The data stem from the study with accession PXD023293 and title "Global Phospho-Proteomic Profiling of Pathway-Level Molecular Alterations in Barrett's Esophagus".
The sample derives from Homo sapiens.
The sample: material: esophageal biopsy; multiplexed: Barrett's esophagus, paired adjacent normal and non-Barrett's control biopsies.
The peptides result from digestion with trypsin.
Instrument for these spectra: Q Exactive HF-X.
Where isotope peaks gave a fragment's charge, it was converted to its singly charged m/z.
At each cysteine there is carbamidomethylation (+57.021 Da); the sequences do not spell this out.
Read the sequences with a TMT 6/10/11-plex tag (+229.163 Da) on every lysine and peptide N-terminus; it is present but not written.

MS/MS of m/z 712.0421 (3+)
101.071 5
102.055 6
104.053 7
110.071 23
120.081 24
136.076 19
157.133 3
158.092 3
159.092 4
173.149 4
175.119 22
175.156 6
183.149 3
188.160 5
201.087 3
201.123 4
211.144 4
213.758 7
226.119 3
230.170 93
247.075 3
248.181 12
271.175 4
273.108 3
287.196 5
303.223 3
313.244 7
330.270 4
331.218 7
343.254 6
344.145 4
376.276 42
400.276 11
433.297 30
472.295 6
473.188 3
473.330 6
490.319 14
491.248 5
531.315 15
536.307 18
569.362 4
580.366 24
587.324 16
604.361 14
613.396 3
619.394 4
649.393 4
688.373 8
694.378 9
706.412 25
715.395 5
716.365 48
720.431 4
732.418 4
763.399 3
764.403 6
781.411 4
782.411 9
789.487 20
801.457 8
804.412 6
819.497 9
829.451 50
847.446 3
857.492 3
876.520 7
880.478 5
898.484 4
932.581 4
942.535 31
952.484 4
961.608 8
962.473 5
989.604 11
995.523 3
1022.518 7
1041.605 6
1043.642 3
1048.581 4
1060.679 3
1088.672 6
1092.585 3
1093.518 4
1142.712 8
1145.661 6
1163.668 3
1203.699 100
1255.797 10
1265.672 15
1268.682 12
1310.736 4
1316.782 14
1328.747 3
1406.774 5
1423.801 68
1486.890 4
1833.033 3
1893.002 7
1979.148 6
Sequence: LEDEILVMDDQNNK (firm, 99%)
Theoretical neutral mass: 2133.1029 Da
Share of listed intensity explained: 34%
Backbone bonds with an ion: 13 of 13
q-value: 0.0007
Protein: Myosin-11 (MYH11, P35749)
Position in protein: 983-996
Species: Homo sapiens
Neutral mass: 2133.104 Da
Residues whose order the peaks leave open: none
Annotated peaks: 101.071 -> imm. Q, 102.055 -> imm. E, 104.053 -> imm. M, 230.170 -> whole tag, 343.254 -> b1, 376.276 -> y1, 472.295 -> b2, 490.319 -> y2, 587.324 -> b3, 604.361 -> y3, 688.373 -> a4, 715.395 -> y4-NH3, 716.365 -> b4, 732.418 -> y4, 801.457 -> a5, 829.451 -> b5, 847.446 -> y5, 942.535 -> b6, 962.473 -> y6, 1041.605 -> b7, 1093.518 -> y7